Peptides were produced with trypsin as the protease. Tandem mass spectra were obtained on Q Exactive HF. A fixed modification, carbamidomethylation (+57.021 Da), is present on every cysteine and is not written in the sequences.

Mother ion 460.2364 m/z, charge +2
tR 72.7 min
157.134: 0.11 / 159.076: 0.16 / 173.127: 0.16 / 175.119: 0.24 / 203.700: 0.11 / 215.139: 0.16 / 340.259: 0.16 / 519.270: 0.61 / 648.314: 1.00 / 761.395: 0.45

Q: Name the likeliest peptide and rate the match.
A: SALEMNVR
P(correct): 0.90
Close rivals: SALELCAR (prob. 0.10)
The evidence is split between these peptides.

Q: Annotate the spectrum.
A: y1 at 175.119, y4 at 519.270, y5 at 648.314, y6 at 761.395, b2 at 159.076

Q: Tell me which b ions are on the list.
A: b2.

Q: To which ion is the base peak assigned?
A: The ion observed at m/z 648.314 is y5. It represents the last 5 residues (EMNVR), charge 1+.

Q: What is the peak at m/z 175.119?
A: mz=175.119; ion=y1; description=the last residue (R), charge 1+

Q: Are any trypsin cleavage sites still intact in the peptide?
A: Zero.